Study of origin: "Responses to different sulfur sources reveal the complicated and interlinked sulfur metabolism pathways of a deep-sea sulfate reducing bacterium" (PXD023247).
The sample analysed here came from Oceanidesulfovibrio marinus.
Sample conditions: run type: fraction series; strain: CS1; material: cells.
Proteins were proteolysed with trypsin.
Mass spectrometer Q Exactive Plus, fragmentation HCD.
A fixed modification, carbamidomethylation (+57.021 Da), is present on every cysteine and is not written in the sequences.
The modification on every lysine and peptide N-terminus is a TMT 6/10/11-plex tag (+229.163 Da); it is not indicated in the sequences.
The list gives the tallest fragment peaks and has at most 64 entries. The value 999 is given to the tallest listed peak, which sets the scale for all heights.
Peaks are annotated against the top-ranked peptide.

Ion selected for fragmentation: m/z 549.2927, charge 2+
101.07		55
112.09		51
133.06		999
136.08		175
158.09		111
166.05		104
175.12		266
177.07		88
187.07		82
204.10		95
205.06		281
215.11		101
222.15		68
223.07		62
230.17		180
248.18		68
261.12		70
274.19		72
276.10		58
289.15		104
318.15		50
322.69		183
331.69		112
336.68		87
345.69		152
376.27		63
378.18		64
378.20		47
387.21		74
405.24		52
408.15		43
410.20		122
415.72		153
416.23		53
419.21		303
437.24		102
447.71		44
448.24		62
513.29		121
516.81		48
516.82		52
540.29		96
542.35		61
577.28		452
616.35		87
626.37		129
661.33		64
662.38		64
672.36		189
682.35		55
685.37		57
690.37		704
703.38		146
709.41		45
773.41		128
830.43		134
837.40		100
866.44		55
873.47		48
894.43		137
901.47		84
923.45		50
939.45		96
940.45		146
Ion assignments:
  112.09 imm R-NH3
  136.08 imm Y
  158.09 y1-NH3
  175.12 y1
  215.11 y2-NH3
  230.17 cleaved tag
  378.18 y3-NH3
  416.23 b2
  540.29 precursor-H2O++
  616.35 b4
  682.35 y6
  685.37 b5-H2O
  703.38 b5
  866.44 b6
What it could be:
  GESISYGR, probability 99%
Formula: C44[13C]4H77N12[15N]O16 | Theoretical neutral mass: 1096.5716 Da | Share of listed intensity explained: 18% | Taxon: Oceanidesulfovibrio marinus | Order not fixed by the main ion series: G1-E2, S3-I4